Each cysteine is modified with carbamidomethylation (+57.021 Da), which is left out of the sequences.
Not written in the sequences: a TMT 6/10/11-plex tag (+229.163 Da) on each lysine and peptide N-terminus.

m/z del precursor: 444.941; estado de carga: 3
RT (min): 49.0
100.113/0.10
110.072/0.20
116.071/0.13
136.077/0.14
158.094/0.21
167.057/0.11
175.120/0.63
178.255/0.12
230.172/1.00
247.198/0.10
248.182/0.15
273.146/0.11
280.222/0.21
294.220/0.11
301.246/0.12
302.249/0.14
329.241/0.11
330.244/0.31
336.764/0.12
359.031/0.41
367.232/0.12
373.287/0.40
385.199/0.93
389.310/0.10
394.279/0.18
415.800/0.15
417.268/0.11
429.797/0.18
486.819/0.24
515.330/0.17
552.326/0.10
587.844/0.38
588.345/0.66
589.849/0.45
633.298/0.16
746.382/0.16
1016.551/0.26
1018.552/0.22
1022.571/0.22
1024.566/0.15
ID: KLSANGER
ID confidence: almost certain
Modified residues: only the fixed ones; Theoretical neutral mass: 1331.7927 Da; Explained intensity: 31%; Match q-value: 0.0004; Order taken from the database: none
Annotated peaks:
* 175.120 = y1
* 633.298 = y6
* 746.382 = y7
* 294.220 = b1 2+
* 394.279 = b3 2+
* 429.797 = b4 2+
* 486.819 = b5 2+
* 515.330 = b6 2+
* 158.094 = y1-NH3
* 230.172 = tag ion

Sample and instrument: The sample under study is from Desulfitobacterium hafniense DCB-2. Experimental condition: strain: DCB-2; material: cells; extract: OFF-Gel peptide fraction; fraction: 12. Digested with trypsin. Spectra from Orbitrap Fusion Lumos, fragmentation method HCD.